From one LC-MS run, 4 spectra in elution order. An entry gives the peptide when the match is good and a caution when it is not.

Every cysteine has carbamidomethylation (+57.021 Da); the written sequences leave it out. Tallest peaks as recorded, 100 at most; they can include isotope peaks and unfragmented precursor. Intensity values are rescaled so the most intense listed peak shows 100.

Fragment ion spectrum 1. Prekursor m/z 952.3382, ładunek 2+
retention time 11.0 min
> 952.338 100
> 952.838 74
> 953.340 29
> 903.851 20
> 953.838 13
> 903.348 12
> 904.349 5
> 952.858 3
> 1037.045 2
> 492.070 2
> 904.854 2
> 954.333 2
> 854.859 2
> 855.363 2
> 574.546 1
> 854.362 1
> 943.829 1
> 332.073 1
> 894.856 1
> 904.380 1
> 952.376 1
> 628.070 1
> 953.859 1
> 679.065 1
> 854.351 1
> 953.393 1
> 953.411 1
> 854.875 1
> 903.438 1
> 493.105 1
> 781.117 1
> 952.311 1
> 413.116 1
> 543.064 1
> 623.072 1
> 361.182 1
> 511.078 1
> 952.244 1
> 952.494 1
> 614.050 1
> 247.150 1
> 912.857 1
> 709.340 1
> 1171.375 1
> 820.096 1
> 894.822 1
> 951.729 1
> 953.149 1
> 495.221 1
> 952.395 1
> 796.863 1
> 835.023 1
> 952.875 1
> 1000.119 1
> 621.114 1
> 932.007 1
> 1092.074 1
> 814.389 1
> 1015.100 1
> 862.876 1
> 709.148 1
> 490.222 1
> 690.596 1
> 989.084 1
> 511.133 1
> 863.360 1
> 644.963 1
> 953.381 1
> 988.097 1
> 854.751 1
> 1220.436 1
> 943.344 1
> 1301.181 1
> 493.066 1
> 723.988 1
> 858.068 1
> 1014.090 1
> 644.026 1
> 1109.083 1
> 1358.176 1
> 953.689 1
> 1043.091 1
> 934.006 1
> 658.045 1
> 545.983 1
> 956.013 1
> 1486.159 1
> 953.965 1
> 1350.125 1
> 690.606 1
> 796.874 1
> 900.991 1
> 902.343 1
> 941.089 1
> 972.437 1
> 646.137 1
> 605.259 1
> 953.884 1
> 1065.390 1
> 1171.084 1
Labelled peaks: nothing assigned
Interpretation: none found

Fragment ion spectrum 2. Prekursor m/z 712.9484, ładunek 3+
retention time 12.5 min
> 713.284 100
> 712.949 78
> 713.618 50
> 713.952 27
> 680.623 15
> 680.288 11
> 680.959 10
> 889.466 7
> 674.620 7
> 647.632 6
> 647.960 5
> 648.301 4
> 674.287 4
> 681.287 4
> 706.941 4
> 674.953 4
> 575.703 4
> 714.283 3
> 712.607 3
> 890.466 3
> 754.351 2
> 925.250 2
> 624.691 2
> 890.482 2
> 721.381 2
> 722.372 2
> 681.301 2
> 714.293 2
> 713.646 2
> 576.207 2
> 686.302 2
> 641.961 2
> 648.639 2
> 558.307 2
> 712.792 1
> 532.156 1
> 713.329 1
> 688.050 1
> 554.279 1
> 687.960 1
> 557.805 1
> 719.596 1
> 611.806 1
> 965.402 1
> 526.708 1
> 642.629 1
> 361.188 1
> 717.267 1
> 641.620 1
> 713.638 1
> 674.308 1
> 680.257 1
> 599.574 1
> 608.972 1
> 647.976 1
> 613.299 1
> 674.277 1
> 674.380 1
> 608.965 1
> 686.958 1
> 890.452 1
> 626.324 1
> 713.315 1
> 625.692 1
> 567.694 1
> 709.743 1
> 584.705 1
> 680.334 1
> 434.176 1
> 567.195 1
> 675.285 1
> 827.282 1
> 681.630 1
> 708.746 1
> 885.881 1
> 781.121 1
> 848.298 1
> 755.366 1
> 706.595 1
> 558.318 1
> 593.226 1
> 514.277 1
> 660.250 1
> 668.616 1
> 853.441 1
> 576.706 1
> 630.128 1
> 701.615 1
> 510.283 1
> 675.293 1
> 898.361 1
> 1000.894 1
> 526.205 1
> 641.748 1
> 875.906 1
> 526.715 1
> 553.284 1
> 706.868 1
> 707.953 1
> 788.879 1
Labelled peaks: 553.284: y5, 721.381: y7 +PA, 361.188: y7^2, 889.466: y9 +PA, 557.805: y11^2 +PK, 754.351: y14^2 +PES[+79.9663], 630.128: b5, 624.691: b10^2, 708.746: b12^2 +PA, 788.879: y15-98^2, 532.156: b5-98, 925.250: b8-98, 575.703: b10-98^2, 680.288: precursor-98^3, 706.941: precursor-18^3, 712.949: precursor^3, 558.307: y11^2 isotope, 576.207: b10-98^2 isotope, 576.706: b10-98^2 2nd isotope, 680.623: precursor-98^3 isotope, 680.959: precursor-98^3 2nd isotope, 681.287: precursor-98^3 3rd isotope, 713.284: precursor^3 isotope, 713.618: precursor^3 2nd isotope, 713.952: precursor^3 3rd isotope, 890.466: y9 isotope
Interpretation: HAS[+79.9663]SS[+79.9663]PES[+79.9663]PKPAPAPGSHR - long shot or HASS[+79.9663]S[+79.9663]PES[+79.9663]PKPAPAPGSHR - long shot or HAS[+79.9663]S[+79.9663]SPES[+79.9663]PKPAPAPGSHR - long shot

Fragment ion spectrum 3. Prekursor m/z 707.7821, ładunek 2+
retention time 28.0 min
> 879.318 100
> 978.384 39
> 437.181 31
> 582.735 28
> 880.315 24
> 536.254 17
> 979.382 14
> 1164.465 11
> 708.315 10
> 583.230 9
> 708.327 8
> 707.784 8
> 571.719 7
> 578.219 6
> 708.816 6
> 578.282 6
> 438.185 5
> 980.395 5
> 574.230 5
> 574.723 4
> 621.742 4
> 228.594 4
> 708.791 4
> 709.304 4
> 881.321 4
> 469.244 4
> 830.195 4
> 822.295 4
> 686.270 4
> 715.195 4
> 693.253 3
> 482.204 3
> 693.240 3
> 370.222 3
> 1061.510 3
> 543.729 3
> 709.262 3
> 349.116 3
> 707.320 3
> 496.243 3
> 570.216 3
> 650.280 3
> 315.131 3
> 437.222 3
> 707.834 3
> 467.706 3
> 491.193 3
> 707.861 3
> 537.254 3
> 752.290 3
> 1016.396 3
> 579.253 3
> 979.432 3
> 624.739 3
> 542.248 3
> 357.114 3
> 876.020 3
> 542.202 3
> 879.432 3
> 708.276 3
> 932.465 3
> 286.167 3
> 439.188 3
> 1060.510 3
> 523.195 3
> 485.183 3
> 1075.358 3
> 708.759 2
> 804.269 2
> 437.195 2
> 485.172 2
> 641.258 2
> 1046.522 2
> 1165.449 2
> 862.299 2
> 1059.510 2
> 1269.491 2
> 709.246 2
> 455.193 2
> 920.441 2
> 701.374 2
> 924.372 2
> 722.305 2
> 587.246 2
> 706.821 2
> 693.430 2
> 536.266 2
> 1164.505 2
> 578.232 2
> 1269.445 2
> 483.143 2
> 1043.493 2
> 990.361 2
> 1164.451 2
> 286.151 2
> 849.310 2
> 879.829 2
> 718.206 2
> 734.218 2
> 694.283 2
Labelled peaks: 491.193: y3 +TY[+79.9663]K, 578.219: y4 +S, 693.253: y5 +D, 822.295: y6 +E, 879.318: y7 +G, 978.384: y8 +V, 1164.465: y9 +W, 582.735: y9^2, 437.181: b3 +SYW, 536.254: b4 +V, 722.305: b6 +GE, 924.372: b8 +DS, 862.299: y7-17, 574.230: y9-17^2, 707.784: precursor^2, 438.185: b3 isotope, 439.188: b3 2nd isotope, 537.254: b4 isotope, 880.315: y7 isotope, 881.321: y7 2nd isotope, 979.382: y8 isotope
Interpretation: SYWVGEDSTY[+79.9663]K - near certain
PTMs: phosphorylation on Y10
Mass error: +0.5 ppm
Share of listed intensity explained: 56%
Protein match: Large ribosomal subunit protein eL15 (RPL15, P61313)
Stretches of unproven order: S1-Y2, T9-K11

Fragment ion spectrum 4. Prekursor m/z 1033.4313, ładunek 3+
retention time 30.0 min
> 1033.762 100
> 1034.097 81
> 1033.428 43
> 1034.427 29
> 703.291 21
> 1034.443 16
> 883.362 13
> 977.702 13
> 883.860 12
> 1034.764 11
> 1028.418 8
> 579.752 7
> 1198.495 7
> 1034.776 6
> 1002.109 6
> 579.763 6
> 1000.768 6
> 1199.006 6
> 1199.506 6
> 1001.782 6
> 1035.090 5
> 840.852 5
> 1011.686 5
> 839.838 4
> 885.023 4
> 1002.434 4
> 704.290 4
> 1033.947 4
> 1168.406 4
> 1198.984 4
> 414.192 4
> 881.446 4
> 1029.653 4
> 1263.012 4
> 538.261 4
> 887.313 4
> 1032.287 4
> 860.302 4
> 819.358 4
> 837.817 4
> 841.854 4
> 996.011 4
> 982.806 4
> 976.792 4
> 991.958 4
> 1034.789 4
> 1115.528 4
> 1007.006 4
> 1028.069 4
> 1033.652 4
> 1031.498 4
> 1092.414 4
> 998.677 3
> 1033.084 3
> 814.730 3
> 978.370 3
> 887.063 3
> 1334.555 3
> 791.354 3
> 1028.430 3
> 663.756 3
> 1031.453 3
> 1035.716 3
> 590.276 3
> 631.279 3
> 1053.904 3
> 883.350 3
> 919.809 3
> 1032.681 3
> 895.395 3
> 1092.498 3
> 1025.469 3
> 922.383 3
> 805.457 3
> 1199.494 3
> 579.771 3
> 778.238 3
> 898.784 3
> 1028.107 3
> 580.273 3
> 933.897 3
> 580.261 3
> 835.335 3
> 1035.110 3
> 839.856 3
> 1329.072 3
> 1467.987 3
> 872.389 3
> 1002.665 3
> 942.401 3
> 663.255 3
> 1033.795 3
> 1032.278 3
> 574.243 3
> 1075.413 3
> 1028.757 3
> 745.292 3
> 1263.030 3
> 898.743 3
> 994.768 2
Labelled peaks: 579.763: y9^2, 663.255: y10^2 +S[+79.9663], 839.838: y13^2 +PQQ, 883.362: y14^2 +S, 1198.495: y20^2, 1263.012: y21^2 +E, 574.243: b6, 703.291: b7 +E, 1000.768: precursor-98^3, 1033.428: precursor^3, 580.261: y9^2 isotope, 663.756: y10^2 isotope, 704.290: b7 isotope, 883.860: y14^2 isotope, 1033.762: precursor^3 isotope, 1034.097: precursor^3 2nd isotope, 1034.427: precursor^3 3rd isotope, 1199.006: y20^2 isotope, 1199.506: y20^2 2nd isotope
Interpretation: TSADAQEPAS[+79.9663]PVVSPQQS[+79.9663]PPTS[+79.9663]PHTWR - toss-up or TSADAQEPASPVVS[+79.9663]PQQS[+79.9663]PPTS[+79.9663]PHTWR - long shot

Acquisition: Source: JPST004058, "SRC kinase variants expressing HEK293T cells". The sample was sourced from Homo sapiens. Proteins were subjected to digestion with trypsin.